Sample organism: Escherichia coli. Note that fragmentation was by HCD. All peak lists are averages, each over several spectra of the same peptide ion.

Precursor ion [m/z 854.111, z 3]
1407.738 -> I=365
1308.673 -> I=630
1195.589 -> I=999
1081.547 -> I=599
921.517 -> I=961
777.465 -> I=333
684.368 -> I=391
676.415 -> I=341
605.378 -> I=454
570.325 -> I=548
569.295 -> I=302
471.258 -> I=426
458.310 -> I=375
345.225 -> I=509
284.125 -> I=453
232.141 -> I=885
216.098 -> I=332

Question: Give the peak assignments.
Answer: 1195.589 = y11, 921.517 = y9, 232.141 = y2, 1308.673 = y12, 1081.547 = y10, 570.325 = b6, 345.225 = y3, 605.378 = y5, 284.125 = internal-PGE, 471.258 = b5, 684.368 = b7, 458.310 = y4, 1407.738 = y13, 676.415 = y6, 777.465 = y7, 216.098 = internal-SQ, 569.295 = internal-PGESVV

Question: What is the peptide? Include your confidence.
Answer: AASQLVNPGESVVINC[Carbamidomethyl]GSTAFLLGR, 99%

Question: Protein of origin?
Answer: HTH-type transcriptional regulator UlaR (ulaR, P0A9W0), residues 86 to 110.

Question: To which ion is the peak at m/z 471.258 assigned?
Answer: Assignment for m/z 471.258: b5, i.e. the first 5 residues (AASQL), charge 1+.